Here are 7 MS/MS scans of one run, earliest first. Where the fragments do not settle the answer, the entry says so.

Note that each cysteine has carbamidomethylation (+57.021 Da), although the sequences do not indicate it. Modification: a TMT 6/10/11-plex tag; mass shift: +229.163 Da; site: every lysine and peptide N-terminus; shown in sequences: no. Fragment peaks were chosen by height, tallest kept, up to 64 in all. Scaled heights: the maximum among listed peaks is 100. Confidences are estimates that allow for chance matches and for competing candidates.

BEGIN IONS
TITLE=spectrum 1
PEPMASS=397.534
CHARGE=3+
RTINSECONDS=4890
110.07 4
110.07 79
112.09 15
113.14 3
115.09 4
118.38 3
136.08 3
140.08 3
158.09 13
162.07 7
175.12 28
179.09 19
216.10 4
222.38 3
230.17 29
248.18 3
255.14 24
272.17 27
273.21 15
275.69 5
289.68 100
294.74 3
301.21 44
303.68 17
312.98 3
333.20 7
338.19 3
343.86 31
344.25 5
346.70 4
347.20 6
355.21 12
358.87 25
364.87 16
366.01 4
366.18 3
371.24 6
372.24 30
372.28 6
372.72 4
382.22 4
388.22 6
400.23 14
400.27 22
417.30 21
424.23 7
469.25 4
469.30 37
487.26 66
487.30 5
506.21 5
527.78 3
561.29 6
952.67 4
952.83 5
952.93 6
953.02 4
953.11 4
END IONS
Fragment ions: 175.12 = y1; 272.17 = y2; 400.23 = y3; 487.26 = y4; 301.21 = b1; 400.27 = b2; 158.09 = y1-NH3; 255.14 = y2-NH3; 382.22 = y3-H2O; 469.25 = y4-H2O; 469.30 = b3-H3PO4; 303.68 = b4-H3PO4²⁺; 347.20 = b5-H3PO4²⁺; 273.21 = a1; 372.28 = a2; 364.87 = parent-H3PO4³⁺; 216.10 = SQ internal; 110.07 = immonium H; 112.09 = immonium R-NH3; 230.17 = intact tag
Leading candidate: AVS[+79.9663]HSQPR
Confidence in the match: 99%
Runners-up: none in contention
Molecular formula: C44[13C]4H81N15[15N]O17P; Calculated mass: 1189.5808 Da; Bond coverage: 6 of 7; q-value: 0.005; Source protein: SAM domain-containing protein (CHLRE_10g419950v5, A0A2K3D937)

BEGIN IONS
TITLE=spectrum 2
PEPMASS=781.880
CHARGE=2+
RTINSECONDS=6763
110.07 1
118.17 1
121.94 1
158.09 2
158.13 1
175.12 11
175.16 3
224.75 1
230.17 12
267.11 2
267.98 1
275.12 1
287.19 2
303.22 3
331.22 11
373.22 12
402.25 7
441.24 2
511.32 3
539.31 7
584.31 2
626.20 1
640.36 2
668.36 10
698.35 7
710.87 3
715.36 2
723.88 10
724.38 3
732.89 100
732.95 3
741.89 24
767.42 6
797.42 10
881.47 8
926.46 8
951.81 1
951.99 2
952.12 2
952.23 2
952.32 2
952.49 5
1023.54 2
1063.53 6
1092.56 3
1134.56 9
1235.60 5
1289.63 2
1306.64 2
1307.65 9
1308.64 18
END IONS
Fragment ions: 175.12 = y1; 373.22 = y3; 331.22 = b1; 402.25 = b2; 539.31 = b3; 668.36 = b4; 767.42 = b5; 881.47 = b6; 441.24 = b6²⁺; 952.49 = b7; 1023.54 = b8; 158.09 = y1-NH3; 584.31 = y6-H3PO4; 698.35 = y7-H3PO4; 797.42 = y8-H3PO4; 926.46 = y9-H3PO4; 1063.53 = y10-H3PO4; 1134.56 = y11-H3PO4; 1092.56 = b9-H3PO4; 303.22 = a1; 511.32 = a3; 640.36 = a4; 732.89 = parent-H3PO4²⁺; 267.11 = HE internal; 110.07 = immonium H; 230.17 = intact tag
Leading candidate: TAHEVNAAS[+79.9663]PTR
Confidence in the match: 99%
Runners-up: none in contention
Molecular formula: C59[13C]4H105N19[15N]O24P; Calculated mass: 1561.7453 Da; Bond coverage: 10 of 11; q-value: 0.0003

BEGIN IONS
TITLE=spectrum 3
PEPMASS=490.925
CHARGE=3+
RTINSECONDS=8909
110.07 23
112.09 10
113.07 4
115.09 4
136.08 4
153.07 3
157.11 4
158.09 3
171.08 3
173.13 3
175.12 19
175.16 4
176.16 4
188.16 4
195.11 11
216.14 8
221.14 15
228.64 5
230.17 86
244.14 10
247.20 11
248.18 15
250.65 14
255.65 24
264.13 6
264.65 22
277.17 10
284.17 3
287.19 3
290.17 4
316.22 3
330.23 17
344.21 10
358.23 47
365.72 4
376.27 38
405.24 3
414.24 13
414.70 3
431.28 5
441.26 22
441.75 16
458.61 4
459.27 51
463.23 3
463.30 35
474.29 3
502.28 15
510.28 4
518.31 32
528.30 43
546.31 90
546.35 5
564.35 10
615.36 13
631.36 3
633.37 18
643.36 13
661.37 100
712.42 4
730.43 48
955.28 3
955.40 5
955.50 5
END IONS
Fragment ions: 376.27 = y1; 463.30 = y2; 564.35 = y3; 414.70 = y5²⁺; 463.23 = y6²⁺; 358.23 = b1; 459.27 = b2; 546.31 = b3; 643.36 = b4; 546.35 = y3-H2O; 633.37 = y4-H3PO4; 730.43 = y5-H3PO4; 365.72 = y5-H3PO4²⁺; 414.24 = y6-H3PO4²⁺; 441.26 = b2-H2O; 528.30 = b3-H2O; 330.23 = a1; 431.28 = a2; 518.31 = a3; 615.36 = a4; 195.11 = PP internal; 230.17 = intact tag
Leading candidate: QTSPPS[+79.9663]TSK
Confidence in the match: 95%
Runners-up: none in contention
Molecular formula: C54[13C]8H106N13[15N]2O23P; Calculated mass: 1469.7533 Da; Bond coverage: 7 of 8; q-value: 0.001; Source protein: Importin subunit alpha (CHLRE_02g094350v5, A0A2K3E1G3)

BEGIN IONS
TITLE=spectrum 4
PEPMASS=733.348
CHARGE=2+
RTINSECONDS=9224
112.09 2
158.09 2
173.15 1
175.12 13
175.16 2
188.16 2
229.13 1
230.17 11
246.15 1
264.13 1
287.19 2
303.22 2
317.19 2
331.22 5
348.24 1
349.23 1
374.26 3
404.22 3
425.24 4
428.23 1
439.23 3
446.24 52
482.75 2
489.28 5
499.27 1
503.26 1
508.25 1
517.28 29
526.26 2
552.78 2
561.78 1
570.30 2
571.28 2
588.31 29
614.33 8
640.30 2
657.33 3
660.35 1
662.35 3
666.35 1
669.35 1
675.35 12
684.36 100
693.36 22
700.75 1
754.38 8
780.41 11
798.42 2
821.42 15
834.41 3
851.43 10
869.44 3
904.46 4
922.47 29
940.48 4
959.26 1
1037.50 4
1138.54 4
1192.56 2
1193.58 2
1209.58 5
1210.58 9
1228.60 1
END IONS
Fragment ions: 175.12 = y1; 246.15 = y2; 317.19 = y3; 404.22 = y4; 588.31 = y6; 331.22 = b1; 446.24 = b2; 517.28 = b3; 614.33 = b4; 158.09 = y1-NH3; 229.13 = y2-NH3; 571.28 = y6-NH3; 657.33 = y7-H3PO4; 754.38 = y8-H3PO4; 851.43 = y9-H3PO4; 922.47 = y10-H3PO4; 1037.50 = y11-H3PO4; 428.23 = b2-H2O; 499.27 = b3-H2O; 780.41 = b6-H3PO4; 303.22 = a1; 489.28 = a3; 684.36 = parent-H3PO4²⁺; 112.09 = immonium R-NH3; 230.17 = intact tag
Leading candidate: TDAPPS[+79.9663]PSSAAR
Confidence in the match: 99%
Runners-up: none in contention
Molecular formula: C55[13C]4H98N16[15N]O24P; Calculated mass: 1464.6813 Da; Bond coverage: 9 of 11; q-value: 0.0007; Source protein: VIT domain-containing protein (CHLRE_06g297800v5, A0A2K3DQQ3)

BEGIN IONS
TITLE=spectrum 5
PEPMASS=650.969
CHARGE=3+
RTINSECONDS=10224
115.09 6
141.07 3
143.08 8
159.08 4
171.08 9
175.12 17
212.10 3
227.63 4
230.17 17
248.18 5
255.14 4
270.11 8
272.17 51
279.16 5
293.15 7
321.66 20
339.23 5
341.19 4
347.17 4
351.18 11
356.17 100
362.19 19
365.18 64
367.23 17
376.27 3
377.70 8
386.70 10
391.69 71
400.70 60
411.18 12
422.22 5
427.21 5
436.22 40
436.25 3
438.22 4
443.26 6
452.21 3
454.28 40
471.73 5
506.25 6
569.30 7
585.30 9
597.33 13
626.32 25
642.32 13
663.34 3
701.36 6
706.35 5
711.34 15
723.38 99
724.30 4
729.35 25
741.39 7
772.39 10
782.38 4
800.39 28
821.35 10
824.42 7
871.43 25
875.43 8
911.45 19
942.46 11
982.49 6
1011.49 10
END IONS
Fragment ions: 175.12 = y1; 272.17 = y2; 724.30 = y6; 821.35 = y7; 411.18 = y7²⁺; 367.23 = b1; 227.63 = b2²⁺; 585.30 = b3; 293.15 = b3²⁺; 642.32 = b4; 321.66 = b4²⁺; 729.35 = b5; 365.18 = b5²⁺; 800.39 = b6; 400.70 = b6²⁺; 871.43 = b7; 436.22 = b7²⁺; 942.46 = b8; 471.73 = b8²⁺; 255.14 = y2-NH3; 341.19 = y3-H3PO4; 454.28 = y4-H3PO4; 569.30 = y5-H3PO4; 626.32 = y6-H3PO4; 723.38 = y7-H3PO4; 362.19 = y7-H3PO4²⁺; 824.42 = y8-H3PO4; 911.45 = y9-H3PO4; 982.49 = y10-H3PO4; 436.25 = b2-H2O; 711.34 = b5-H2O; 356.17 = b5-H2O²⁺; 782.38 = b6-H2O; 391.69 = b6-H2O²⁺; 427.21 = b7-H2O²⁺; 1011.49 = b9-H2O; 506.25 = b9-H2O²⁺; 339.23 = a1; 701.36 = a5; 772.39 = a6; 115.09 = AA-CO internal; 141.07 = SA-H2O internal; 143.08 = AA internal; 159.08 = SA internal; 270.11 = PGD internal; 230.17 = intact tag
Leading candidate: HSMGSAAASTPGDIS[+79.9663]PR
Confidence in the match: 99%
Runners-up: none in contention
Molecular formula: C74[13C]4H129N23[15N]O30PS; Calculated mass: 1949.8869 Da; Bond coverage: 12 of 16; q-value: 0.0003; Source protein: Uncharacterized protein (CHLRE_12g511350v5, A0A2K3D2K7)

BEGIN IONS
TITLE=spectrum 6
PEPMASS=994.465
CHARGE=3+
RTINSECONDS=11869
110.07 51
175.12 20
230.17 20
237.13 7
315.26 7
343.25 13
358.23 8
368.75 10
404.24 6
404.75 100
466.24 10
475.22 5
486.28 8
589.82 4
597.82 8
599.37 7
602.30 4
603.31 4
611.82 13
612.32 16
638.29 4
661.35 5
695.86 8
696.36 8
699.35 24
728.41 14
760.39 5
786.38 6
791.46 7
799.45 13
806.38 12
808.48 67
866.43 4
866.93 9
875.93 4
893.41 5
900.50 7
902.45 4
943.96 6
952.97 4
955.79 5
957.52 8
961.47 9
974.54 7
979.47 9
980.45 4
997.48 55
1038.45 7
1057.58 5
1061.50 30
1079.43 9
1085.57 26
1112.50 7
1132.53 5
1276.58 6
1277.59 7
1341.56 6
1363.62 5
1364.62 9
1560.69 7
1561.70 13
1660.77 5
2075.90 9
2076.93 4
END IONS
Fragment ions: 175.12 = y1; 602.30 = y8; 699.35 = y9; 786.38 = y10; 997.48 = y12; 1112.50 = y13; 1341.56 = y16; 343.25 = b1; 808.48 = b5; 404.75 = b5²⁺; 979.47 = y12-H2O; 980.45 = y12-NH3; 2075.90 = y26-H3PO4; 1038.45 = y26-H3PO4²⁺; 791.46 = b5-NH3; 943.96 = b19-H3PO4²⁺; 315.26 = a1; 466.24 = PRPD internal; 230.17 = intact tag
Leading candidate: IPRPDPPASGGGS[+79.9663]AAGGDDPNSPGGGAGGAR
Confidence in the match: 55%
Runners-up: IPRPDPPAS[+79.9663]GGGSAAGGDDPNSPGGGAGGAR [35%]
Source protein: Uncharacterized protein (CHLRE_15g639100v5, A0A2K3CWR1)

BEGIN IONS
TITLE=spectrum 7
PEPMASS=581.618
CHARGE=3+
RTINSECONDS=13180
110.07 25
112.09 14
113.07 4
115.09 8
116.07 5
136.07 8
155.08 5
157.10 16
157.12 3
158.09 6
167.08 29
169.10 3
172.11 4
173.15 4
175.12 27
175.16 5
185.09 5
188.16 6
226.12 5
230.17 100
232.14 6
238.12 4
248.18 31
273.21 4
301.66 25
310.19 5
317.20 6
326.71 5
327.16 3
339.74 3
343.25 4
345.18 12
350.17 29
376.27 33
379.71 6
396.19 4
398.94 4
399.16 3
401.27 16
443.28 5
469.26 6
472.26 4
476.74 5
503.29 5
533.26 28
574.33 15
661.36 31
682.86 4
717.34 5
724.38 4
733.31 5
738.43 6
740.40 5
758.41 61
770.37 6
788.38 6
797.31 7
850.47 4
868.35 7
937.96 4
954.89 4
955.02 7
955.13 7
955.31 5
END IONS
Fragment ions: 175.12 = y1; 232.14 = y2; 503.29 = y5; 574.33 = y6; 661.36 = y7; 758.41 = y8; 379.71 = y8²⁺; 317.20 = b1; 158.09 = y1-NH3; 740.40 = y8-H2O; 533.26 = b3-H3PO4; 717.34 = b5-H3PO4; 797.31 = b5-H2O; 788.38 = b6-H3PO4; 868.35 = b6-H2O; 327.16 = PSAA internal; 112.09 = immonium R-NH3; 230.17 = intact tag
Leading candidate: SM[+15.9949]S[+79.9663]PSAVPSAASLGR
Confidence in the match: 98%
Runners-up: none in contention
Molecular formula: C66[13C]4H121N19[15N]O27PS; Calculated mass: 1741.8273 Da; Bond coverage: 7 of 14; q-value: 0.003; Source protein: Flagellar associated protein (CHLRE_12g536600v5, A0A2K3D574)

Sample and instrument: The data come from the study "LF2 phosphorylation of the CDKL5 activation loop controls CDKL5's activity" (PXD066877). Biological source: Chlamydomonas reinhardtii. The sample: method: TMT 6-plex, Q Exactive Plus. The digest was prepared with trypsin. The peptide ions were fragmented by HCD.